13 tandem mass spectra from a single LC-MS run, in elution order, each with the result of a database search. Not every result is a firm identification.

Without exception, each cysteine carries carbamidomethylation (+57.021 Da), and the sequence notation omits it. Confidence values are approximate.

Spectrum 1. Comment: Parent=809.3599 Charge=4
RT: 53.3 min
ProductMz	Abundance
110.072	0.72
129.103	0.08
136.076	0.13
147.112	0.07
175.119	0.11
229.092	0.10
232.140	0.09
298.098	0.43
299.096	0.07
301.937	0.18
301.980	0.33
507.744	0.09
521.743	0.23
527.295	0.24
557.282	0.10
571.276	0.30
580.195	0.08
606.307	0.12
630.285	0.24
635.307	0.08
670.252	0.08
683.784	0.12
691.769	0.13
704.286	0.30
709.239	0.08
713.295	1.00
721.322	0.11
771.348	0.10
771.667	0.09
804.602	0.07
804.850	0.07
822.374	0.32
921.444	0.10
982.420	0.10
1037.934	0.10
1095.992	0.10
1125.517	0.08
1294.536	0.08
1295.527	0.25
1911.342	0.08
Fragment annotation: 175.119 y1; 232.140 y2; 606.307 y5; 721.322 y6; 822.374 y7; 921.444 y8; 982.420 y17++; 1095.992 y19++; 298.098 b2; 630.285 b5; 521.743 b9++; 571.276 b10++; 635.307 b11++; 771.348 b20+++; 1037.934 y18-NH3++; 804.602 parent-NH3++++; 110.072 immonium H; 804.850 parent-NH3++++ isotope
Match: HCFGKPSEVVQSNTEHTEEDVTDQM[+15.9949]VGR via the M+2 peak (prob. 85%)

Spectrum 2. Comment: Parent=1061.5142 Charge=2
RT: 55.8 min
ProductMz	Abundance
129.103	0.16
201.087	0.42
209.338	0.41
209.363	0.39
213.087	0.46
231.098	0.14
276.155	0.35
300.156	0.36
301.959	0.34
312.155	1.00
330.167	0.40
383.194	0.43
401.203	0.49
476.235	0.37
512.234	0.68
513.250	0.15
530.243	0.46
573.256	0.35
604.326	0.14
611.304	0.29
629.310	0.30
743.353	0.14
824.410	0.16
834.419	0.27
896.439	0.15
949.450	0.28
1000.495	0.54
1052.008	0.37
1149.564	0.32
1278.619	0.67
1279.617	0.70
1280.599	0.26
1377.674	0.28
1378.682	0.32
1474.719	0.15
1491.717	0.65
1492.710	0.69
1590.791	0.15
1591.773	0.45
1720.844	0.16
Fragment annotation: 276.155 y2; 476.235 y4; 604.326 y5; 834.419 y7; 949.450 y8; 1149.564 y10; 1278.619 y11; 1377.674 y12; 1491.717 y13; 1590.791 y14; 231.098 b2; 330.167 b3; 401.203 b4; 530.243 b5; 629.310 b6; 743.353 b7; 129.103 y1-H2O; 213.087 b2-H2O; 312.155 b3-H2O; 383.194 b4-H2O; 512.234 b5-H2O; 611.304 b6-H2O; 824.410 b8-H2O; 1052.008 parent-NH3++; 201.087 internal-AE; 300.156 internal-VAE; 1279.617 y11 isotope; 1378.682 y12 isotope; 1492.710 y13 isotope
Match: ETVAEVNVETVDTEKAEEK via the M+2 peak (prob. 95%)

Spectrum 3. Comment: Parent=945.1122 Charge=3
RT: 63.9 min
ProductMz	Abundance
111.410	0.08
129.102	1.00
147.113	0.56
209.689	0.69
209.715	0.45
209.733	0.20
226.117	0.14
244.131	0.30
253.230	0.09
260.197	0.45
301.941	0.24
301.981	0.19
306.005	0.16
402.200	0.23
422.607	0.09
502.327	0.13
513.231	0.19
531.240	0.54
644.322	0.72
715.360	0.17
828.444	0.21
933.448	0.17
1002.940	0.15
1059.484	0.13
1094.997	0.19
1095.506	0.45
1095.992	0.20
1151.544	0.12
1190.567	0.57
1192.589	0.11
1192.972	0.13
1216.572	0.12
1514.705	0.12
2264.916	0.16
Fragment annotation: 147.113 y1; 260.197 y2; 502.327 y4; 1002.940 y18++; 1059.484 y19++; 1094.997 y20++; 1151.544 y21++; 402.200 b4; 531.240 b5; 644.322 b6; 715.360 b7; 828.444 b8; 129.102 y1-H2O; 513.231 b5-H2O; 244.131 internal-DK; 1095.506 y20++ isotope
Match: ASDKEIALDSASMSSAQEDHQEEILK via the M+1 peak (prob. 90%)

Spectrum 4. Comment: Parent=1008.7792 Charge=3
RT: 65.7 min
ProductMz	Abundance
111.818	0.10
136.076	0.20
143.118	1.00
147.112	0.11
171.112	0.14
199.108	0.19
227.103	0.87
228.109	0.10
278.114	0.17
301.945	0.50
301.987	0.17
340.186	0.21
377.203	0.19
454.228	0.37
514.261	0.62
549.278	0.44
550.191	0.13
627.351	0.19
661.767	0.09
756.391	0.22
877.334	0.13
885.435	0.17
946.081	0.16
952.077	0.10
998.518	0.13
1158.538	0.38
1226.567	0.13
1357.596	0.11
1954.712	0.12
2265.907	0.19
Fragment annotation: 147.112 y1; 377.203 y3; 514.261 y4; 627.351 y5; 756.391 y6; 885.435 y7; 998.518 y8; 1158.538 y9; 171.112 b2; 143.118 a2; 199.108 internal-PE-CO; 227.103 internal-PE; 340.186 internal-PEL; 136.076 immonium Y; 228.109 internal-PE isotope
Match: AVPELN[+0.9840]GSGCQQNGNSSYCLEEIHTEK via the M+2 peak (prob. 40%) / AVPELNGSGCQQN[+0.9840]GNSSYCLEEIHTEK via the M+2 peak (prob. 35%) / AVPELNGSGCQQNGN[+0.9840]SSYCLEEIHTEK via the M+2 peak (prob. 5%)

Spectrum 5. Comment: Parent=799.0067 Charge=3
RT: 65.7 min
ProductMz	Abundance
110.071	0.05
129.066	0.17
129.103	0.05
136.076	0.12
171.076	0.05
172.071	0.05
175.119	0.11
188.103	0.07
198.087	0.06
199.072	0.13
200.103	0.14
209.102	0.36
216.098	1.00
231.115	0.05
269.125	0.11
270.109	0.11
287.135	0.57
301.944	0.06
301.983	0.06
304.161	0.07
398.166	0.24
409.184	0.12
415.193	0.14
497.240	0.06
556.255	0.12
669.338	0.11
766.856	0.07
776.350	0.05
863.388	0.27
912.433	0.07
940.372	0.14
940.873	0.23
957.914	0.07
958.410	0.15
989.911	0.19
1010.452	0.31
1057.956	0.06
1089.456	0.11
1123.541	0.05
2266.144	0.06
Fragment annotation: 175.119 y1; 409.184 y3; 556.255 y4; 669.338 y5; 912.433 y7; 940.372 y15++; 989.911 y16++; 1089.456 y18++; 216.098 b2; 287.135 b3; 415.193 b4; 957.914 y16-CH4SO++; 198.087 b2-H2O; 199.072 b2-NH3; 269.125 b3-H2O; 270.109 b3-NH3; 398.166 b4-NH3; 497.240 b5-NH3; 188.103 a2; 200.103 internal-AQ; 110.071 immonium H; 136.076 immonium Y; 940.873 y15++ isotope; 958.410 y16-CH4SO++ isotope
Match: TNAQVCYGDHGYDNELFSM[+15.9949]R via the M+2 peak (prob. 90%)

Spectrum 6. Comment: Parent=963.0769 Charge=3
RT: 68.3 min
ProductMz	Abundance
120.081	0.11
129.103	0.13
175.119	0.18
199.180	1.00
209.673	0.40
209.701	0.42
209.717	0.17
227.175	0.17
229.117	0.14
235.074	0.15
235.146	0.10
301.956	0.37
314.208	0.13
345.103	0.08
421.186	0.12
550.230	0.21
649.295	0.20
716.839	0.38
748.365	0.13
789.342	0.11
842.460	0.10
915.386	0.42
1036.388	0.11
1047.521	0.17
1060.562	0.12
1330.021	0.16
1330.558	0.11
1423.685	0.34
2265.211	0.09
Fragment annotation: 421.186 y3; 550.230 y4; 649.295 y5; 748.365 y6; 1047.521 y9; 1330.021 y22++; 227.175 b2; 314.208 b3; 129.103 y1-H2O; 199.180 a2; 120.081 immonium F
Match: LISM[+15.9949]VDDSFHCENCNGELVVECNK via the M+2 peak (prob. 45%) / LISM[+15.9949]VDDSFHCENCN[+0.9840]GELVVECNK via the M+1 peak (prob. 35%) / LISM[+15.9949]VDDSFHCEN[+0.9840]CNGELVVECNK via the M+1 peak (prob. 5%)
The 1 Da shift has two readings: isotope or deamidation.

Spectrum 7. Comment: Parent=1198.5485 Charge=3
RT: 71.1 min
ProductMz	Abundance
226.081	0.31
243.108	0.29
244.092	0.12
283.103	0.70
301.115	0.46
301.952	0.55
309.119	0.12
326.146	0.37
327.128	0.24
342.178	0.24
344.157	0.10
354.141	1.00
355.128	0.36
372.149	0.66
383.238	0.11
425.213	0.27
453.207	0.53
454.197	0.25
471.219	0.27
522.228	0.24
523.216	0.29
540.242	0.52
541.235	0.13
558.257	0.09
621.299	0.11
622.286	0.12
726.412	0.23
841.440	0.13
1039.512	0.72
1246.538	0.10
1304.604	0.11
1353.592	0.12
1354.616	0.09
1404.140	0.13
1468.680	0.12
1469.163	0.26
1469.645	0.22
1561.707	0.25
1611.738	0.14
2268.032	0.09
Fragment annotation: 383.238 y3; 726.412 y6; 841.440 y7; 1404.140 y26++; 1468.680 y27++; 1561.707 y29++; 244.092 b2; 301.115 b3; 372.149 b4; 471.219 b5; 558.257 b6; 226.081 b2-H2O; 283.103 b3-H2O; 354.141 b4-H2O; 355.128 b4-NH3; 453.207 b5-H2O; 454.197 b5-NH3; 540.242 b6-H2O; 344.157 a4; 243.108 internal-QN; 342.178 internal-NGAV
Match: ENGAVSVETVDTTSESQNENSANSSTLDTIEHVK via the M+1 peak (prob. 65%) / ENGAVSVETVDTTSESQNEN[+0.9840]SANSSTLDTIEHVK (prob. 10%) / ENGAVSVETVDTTSESQN[+0.9840]ENSANSSTLDTIEHVK (prob. 10%) / ENGAVSVETVDTTSESQNENSAN[+0.9840]SSTLDTIEHVK (prob. 5%)
The 1 Da shift has two readings: isotope or deamidation.

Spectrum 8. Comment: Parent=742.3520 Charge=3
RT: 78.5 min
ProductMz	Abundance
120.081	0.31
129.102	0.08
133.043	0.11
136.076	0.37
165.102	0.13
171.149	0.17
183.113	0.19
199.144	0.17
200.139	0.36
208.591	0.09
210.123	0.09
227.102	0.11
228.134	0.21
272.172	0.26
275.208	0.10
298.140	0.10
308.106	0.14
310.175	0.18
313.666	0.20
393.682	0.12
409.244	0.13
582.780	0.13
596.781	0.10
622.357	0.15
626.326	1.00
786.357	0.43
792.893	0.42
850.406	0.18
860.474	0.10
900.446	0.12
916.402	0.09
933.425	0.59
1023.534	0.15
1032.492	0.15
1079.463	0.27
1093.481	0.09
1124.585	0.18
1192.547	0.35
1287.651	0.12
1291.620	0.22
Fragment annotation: 272.172 y2; 626.326 y5; 313.666 y5++; 786.357 y6; 393.682 y6++; 933.425 y7; 1032.492 y8; 916.402 b8; 1079.463 b9; 1192.547 b10; 596.781 b10++; 1291.620 b11; 227.102 internal-EP; 308.106 internal-FC; 120.081 immonium F; 133.043 immonium C(cam); 136.076 immonium Y
Match: VSDDVRDEYLVFCPQEPR via the M+1 peak (prob. 90%)

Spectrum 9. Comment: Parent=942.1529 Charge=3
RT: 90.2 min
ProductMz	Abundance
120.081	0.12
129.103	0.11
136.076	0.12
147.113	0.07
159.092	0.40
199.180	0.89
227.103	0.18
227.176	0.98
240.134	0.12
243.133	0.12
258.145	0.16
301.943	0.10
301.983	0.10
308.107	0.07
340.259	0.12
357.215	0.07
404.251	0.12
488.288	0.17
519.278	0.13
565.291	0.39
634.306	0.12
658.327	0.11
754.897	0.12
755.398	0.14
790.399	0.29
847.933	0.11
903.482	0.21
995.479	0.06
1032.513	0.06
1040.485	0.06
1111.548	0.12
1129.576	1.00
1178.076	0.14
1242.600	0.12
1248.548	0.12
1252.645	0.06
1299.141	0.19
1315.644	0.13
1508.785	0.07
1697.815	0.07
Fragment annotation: 147.113 y1; 404.251 y3; 519.278 y4; 634.306 y5; 790.399 y7; 903.482 y8; 1032.513 y9; 1129.576 y10; 565.291 y10++; 1315.644 y11; 658.327 y11++; 1178.076 y20++; 1242.600 y21++; 1299.141 y22++; 227.176 b2; 340.259 b3; 1508.785 b13; 754.897 b13++; 847.933 b14++; 129.103 y1-H2O; 258.145 y2-H2O; 1111.548 y10-H2O; 199.180 a2; 227.103 internal-PE; 243.133 internal-LE; 120.081 immonium F; 159.092 immonium W; 755.398 b13++ isotope
Match: ILLENGQSHLFQQWPELGVDDKEK via the M+1 peak (prob. 99%)

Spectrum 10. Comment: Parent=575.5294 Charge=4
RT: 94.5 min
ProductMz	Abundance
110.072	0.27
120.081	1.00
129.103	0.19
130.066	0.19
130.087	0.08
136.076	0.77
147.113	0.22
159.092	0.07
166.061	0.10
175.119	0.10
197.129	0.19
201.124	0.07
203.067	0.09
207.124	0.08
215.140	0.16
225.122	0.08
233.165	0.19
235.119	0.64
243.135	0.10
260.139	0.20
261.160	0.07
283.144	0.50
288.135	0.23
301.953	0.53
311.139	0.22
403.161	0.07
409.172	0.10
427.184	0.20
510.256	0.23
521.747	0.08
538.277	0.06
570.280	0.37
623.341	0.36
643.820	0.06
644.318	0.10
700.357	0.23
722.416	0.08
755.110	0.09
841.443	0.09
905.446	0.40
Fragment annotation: 147.113 y1; 905.446 y7; 521.747 y8++; 570.280 y9++; 643.820 y10++; 700.357 y11++; 311.139 b2; 129.103 y1-H2O; 130.087 y1-NH3; 841.443 y7-CH4SO; 538.277 y9-CH4SO++; 283.144 a2; 203.067 internal-DS; 207.124 internal-PH-CO; 233.165 internal-LF-CO; 235.119 internal-PH; 260.139 internal-TW-CO; 261.160 internal-LF; 288.135 internal-TW; 403.161 internal-TWD; 110.072 immonium H; 120.081 immonium F; 136.076 immonium Y; 159.092 immonium W; 644.318 y10++ isotope
Match: YFTWDSVLFPHPEEM[+15.9949]QKK via the M+1 peak (prob. 90%)

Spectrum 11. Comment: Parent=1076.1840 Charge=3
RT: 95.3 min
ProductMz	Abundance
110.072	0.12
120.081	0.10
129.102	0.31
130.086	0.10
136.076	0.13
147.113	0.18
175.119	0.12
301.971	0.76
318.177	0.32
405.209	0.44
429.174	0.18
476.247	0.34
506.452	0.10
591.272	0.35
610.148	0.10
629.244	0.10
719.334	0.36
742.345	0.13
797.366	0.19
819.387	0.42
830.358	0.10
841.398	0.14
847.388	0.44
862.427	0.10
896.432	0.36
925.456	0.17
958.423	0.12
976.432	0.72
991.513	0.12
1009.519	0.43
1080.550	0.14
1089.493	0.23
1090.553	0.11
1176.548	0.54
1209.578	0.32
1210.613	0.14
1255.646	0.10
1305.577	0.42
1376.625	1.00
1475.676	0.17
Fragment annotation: 147.113 y1; 318.177 y3; 405.209 y4; 476.247 y5; 591.272 y6; 719.334 y7; 847.388 y8; 976.432 y9; 1176.548 y11; 1305.577 y12; 1376.625 y13; 1475.676 y14; 797.366 b7; 896.432 b8; 1009.519 b9; 1080.550 b10; 1209.578 b11; 819.387 b16++; 925.456 b18++; 129.102 y1-H2O; 130.086 y1-NH3; 830.358 y8-NH3; 958.423 y9-H2O; 991.513 b9-H2O; 110.072 immonium H
Match: ENGHM[+15.9949]VIVIAEGAGQDLVAESIEQQDASGNK via the M+1 peak (prob. 99%)

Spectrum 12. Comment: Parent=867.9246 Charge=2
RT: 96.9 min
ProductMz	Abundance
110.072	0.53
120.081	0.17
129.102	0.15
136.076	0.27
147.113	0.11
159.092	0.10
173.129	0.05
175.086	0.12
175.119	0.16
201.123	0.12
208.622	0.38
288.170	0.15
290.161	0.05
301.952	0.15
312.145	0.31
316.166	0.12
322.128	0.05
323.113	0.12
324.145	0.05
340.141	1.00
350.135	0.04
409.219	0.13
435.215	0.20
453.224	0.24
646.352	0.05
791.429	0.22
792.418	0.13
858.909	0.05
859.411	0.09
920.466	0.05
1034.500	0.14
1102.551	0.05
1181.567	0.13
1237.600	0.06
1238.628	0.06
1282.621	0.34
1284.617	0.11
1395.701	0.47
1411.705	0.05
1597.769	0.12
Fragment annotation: 175.119 y1; 409.219 y3; 791.429 y6; 920.466 y7; 1034.500 y8; 1181.567 y9; 1282.621 y10; 1395.701 y11; 1597.769 y12; 340.141 b2; 453.224 b3; 322.128 b2-H2O; 435.215 b3-H2O; 312.145 a2; 858.909 parent-H2O++; 859.411 parent-NH3++; 288.170 internal-W[+15.9949]I-CO; 316.166 internal-W[+15.9949]I; 110.072 immonium H; 120.081 immonium F; 159.092 immonium W
Match: HW[+15.9949]ITFNEPWVFSR (prob. 75%)

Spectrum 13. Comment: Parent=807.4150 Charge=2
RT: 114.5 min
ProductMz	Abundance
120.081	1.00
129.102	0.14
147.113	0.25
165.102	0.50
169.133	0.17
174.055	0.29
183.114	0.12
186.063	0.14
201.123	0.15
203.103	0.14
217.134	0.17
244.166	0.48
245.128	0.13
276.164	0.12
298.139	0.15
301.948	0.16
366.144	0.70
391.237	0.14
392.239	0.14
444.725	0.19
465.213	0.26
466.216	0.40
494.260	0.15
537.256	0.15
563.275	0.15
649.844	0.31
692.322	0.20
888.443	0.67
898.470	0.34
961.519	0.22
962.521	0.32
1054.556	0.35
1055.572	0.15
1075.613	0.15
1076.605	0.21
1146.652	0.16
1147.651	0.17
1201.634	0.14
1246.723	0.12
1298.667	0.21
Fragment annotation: 147.113 y1; 494.260 y4; 898.470 y7; 1054.556 y9; 1201.634 y10; 1298.667 y11; 649.844 y11++; 201.123 b2; 129.102 y1-H2O; 183.114 b2-H2O; 298.139 b3-H2O; 120.081 immonium F
Match: VTDPFGVTW[+3.9949]IFAEK (prob. 85%)

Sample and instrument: This one is from Arabidopsis thaliana. Conditions of this sample: strain: Columbia-0; genotype: wild type. The proteins underwent trypsin digestion. Instrument used: Q Exactive HF. Fragmentation used: HCD.